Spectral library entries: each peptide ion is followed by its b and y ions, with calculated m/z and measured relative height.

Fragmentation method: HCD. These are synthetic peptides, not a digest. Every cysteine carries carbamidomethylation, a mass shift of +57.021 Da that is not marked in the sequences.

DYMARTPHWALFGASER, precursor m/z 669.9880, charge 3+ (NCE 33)
175.119 240 y(1)
279.098 220 b(2)
304.162 20 y(2)
369.666 50 b(6) 2+
391.194 50 y(3)
410.138 40 b(3)
418.192 40 b(7) 2+
462.231 80 y(4)
486.721 779 b(8) 2+
519.252 599 y(5)
579.761 440 b(9) 2+
587.294 30 y(10) 2+
615.280 749 b(10) 2+
635.820 30 y(11) 2+
637.276 80 b(5)
666.321 999 y(6)
671.822 130 b(11) 2+
738.324 240 b(6)
745.356 30 b(12) 2+
764.394 40 y(13) 2+
773.867 20 b(13) 2+
779.405 809 y(7)
799.913 170 y(14) 2+
835.377 30 b(7)
850.442 929 y(8)
865.433 320 y(15) 2+
972.436 729 b(8)
1036.521 400 y(9)
1173.580 20 y(10)
1270.633 20 y(11)

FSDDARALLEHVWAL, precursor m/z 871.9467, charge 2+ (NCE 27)
389.218 140 y(3)
465.162 20 b(4)
488.287 20 y(4)
559.777 20 b(10) 2+
625.346 70 y(5)
628.307 999 b(11) 2+
639.870 60 y(11) 2+
677.841 969 b(12) 2+
692.300 20 b(6)
697.383 30 y(12) 2+
754.388 30 y(6)
770.881 480 b(13) 2+
798.412 20 y(14) 2+
806.399 829 b(14) 2+
867.472 20 y(7)
876.421 50 b(8)
980.556 20 y(8)
989.505 90 b(9)
1118.548 260 b(10)
1255.607 150 b(11)
1354.675 200 b(12)

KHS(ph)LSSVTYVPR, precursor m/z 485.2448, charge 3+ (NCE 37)
175.119 290 y(1)
186.124 10 y(3) 2+
266.161 110 b(2)
272.172 539 y(2)
360.657 20 b(6) 2+
371.240 450 y(3)
433.160 20 b(3)
534.303 799 y(4)
633.276 30 b(5)
635.351 999 y(5)
720.308 50 b(6)
734.420 70 y(6)
821.452 40 y(7)

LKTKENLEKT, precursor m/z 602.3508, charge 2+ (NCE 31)
242.186 420 b(2)
248.160 420 y(2)
377.203 80 y(3)
542.822 320 b(9) 2+
545.809 380 y(9) 2+
604.330 120 y(5)
714.414 110 b(6)
733.373 210 y(6)
827.499 200 b(7)
861.468 260 y(7)
956.541 579 b(8)
962.515 999 y(8)

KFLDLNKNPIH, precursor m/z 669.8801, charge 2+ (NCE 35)
156.077 999 y(1)
269.161 40 y(2)
276.171 30 b(2)
366.214 80 y(3)
389.255 20 b(3)
480.257 30 y(4)
504.282 30 b(4)
608.352 10 y(5)
617.366 20 b(5)
722.394 20 y(6)
859.504 20 b(7)
950.505 20 y(8)
973.547 30 b(8)
1063.589 20 y(9)
1210.658 30 y(10)

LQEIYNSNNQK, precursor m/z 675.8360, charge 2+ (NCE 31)
147.113 320 y(1)
242.150 999 b(2)
371.193 619 b(3)
389.214 120 y(3)
484.277 60 b(4)
503.257 110 y(4)
590.289 230 y(5)
704.332 380 y(6)
848.415 90 b(7)
867.396 719 y(7)
980.480 330 y(8)
1109.522 649 y(9)

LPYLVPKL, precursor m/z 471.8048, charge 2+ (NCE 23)
132.102 30 y(1)
211.144 110 b(2)
260.197 20 y(2)
357.250 180 y(3)
366.736 60 y(6) 2+
374.207 80 b(3)
406.257 40 b(7) 2+
415.263 999 y(7) 2+
456.318 90 y(4)
487.292 40 b(4)
569.402 100 y(5)
586.360 100 b(5)
683.413 20 b(6)
732.465 220 y(6)
811.508 20 b(7)
829.518 150 y(7)

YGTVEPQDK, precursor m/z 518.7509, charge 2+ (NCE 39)
147.113 82 y(1)
221.092 247 b(2)
244.129 35 y(4) 2+
262.140 223 y(2)
322.140 94 b(3)
390.198 71 y(3)
487.251 999 y(4)
616.294 153 y(5)
715.362 82 y(6)
816.410 47 y(7)
873.431 118 y(8)

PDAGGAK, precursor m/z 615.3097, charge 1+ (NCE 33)
147.113 130 y(1)
213.087 240 b(2)
218.150 80 y(2)
275.171 210 y(3)
284.124 150 b(3)
332.193 370 y(4)
341.146 90 b(4)
398.167 150 b(5)
403.230 999 y(5)
469.204 210 b(6)
518.257 210 y(6)

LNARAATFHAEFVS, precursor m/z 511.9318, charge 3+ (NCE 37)
106.050 470 y(1)
205.118 30 y(2)
228.134 30 b(2)
423.235 10 b(8) 2+
455.272 20 b(4)
491.764 999 b(9) 2+
527.283 729 b(10) 2+
591.804 959 b(11) 2+
597.347 30 b(6)
665.339 120 b(12) 2+
698.394 80 b(7)
845.463 609 b(8)
982.522 70 b(9)

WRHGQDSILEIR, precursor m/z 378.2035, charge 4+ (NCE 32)
144.605 10 y(2) 2+
175.119 659 y(1)
265.668 30 y(4) 2+
269.138 50 b(4) 2+
288.203 879 y(2)
333.167 190 b(5) 2+
343.188 150 b(2)
390.680 659 b(6) 2+
417.246 999 y(3)
423.240 20 y(7) 2+
434.196 609 b(7) 2+
480.247 70 b(3)
490.738 70 b(8) 2+
515.780 20 y(9) 2+
530.330 470 y(4)
537.268 90 b(4)
665.327 80 b(5)
780.354 150 b(6)
867.386 120 b(7)

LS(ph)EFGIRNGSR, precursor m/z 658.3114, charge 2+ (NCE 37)
175.119 529 y(1)
262.151 50 y(2)
295.162 30 y(5) 2+
319.172 90 y(3)
351.704 30 y(6) 2+
380.215 100 y(7) 2+
433.215 290 y(4)
453.749 999 y(8) 2+
518.270 140 y(9) 2+
589.316 40 y(5)
759.422 50 y(7)
906.490 60 y(8)